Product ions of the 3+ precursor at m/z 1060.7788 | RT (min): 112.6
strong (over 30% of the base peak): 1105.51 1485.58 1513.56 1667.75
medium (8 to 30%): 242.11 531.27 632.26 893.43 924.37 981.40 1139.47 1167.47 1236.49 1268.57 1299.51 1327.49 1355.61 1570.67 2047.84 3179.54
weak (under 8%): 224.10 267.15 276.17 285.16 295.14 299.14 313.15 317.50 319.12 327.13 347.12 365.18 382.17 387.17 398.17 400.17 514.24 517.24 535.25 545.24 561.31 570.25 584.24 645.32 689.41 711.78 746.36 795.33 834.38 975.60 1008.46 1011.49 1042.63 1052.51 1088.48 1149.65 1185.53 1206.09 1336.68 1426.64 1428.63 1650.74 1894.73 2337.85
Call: TRDGSDYEGWC(+57.02)WPGSASYPDFTNPQMR
Certainty: 99%
Modified residues: carbamidomethylation on C11
Molecular formula: C138H190N38O46S2
Precursor error: +0.2 ppm
Backbone bonds with an ion: 18 of 26
Observed mass: 3179.315 Da
Residues the ladder does not order: T1-S5, G14-S15, P24-R27
Marked peaks:
224.10 int PGS-H2O
242.11 int PGS
295.14 int TNP-H2O
313.15 int TNP
319.12 int WC(+57.02)-CO
347.12 int WC(+57.02)
398.17 b7++
514.24 y4-NH3
517.24 b5
531.27 y4
584.24 b10++
632.26 b6
645.32 y5
746.36 y6
795.33 b7
834.38 y15++
893.43 y7
924.37 b8
981.40 b9
1008.46 y8
1088.48 y9-NH3
1105.51 y9
1139.47 a10
1167.47 b10
1268.57 y10
1299.51 a11
1327.49 b11
1355.61 y11
1426.64 y12
1485.58 a12
1513.56 b12
1570.67 y14
1650.74 y15-NH3
1667.75 y15
1894.73 b17-H2O

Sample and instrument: Organism: Rattus norvegicus. The protein sample was treated with trypsin for digestion. The mass spectrometer was Q Exactive.